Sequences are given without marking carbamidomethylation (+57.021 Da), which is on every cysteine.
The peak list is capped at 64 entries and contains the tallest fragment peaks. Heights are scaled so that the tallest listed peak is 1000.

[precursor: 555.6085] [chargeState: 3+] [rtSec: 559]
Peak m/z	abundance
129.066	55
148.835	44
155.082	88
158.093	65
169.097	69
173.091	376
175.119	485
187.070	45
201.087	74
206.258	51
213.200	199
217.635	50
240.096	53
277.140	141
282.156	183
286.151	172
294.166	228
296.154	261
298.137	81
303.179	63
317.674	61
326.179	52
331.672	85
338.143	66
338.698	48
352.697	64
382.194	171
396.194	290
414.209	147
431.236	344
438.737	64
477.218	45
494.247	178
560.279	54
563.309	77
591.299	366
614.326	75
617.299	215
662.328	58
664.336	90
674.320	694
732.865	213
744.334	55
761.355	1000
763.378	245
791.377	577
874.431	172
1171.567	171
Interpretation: AEHRPAELSGGEQQR (0.99)
PTMs: none | Error: +0.6 ppm | Matched intensity: 83% | Observed mass: 1663.804 Da
Ion assignments: 158.093 -> y1-NH3, 169.097 -> int(PA), 173.091 -> a2, 175.119 -> y1, 187.070 -> int(GE), 201.087 -> b2, 286.151 -> y2-NH3, 294.166 -> int(HR), 296.154 -> b5++, 298.137 -> int(PAE), 303.179 -> y2, 331.672 -> b6++, 338.143 -> b3, 396.194 -> b7++, 414.209 -> y3-NH3, 431.236 -> y3, 477.218 -> b4-NH3, 494.247 -> b4, 560.279 -> y4, 591.299 -> b5, 617.299 -> y5, 662.328 -> b6, 664.336 -> y12++, 674.320 -> y6, 732.865 -> y13++, 744.334 -> y7-NH3, 761.355 -> y7, 763.378 -> a7, 791.377 -> b7, 874.431 -> y8, 1171.567 -> y11

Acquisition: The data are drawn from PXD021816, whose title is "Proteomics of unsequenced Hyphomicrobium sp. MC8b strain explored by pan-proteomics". organism=Hyphomicrobium sp. MC8b. Sample conditions: strain: MC8b; material: cells; medium: mineral minimal medium; time: exponential phase; genome: PRJEB40967. Protease used: trypsin. Recorded on Q Exactive HF.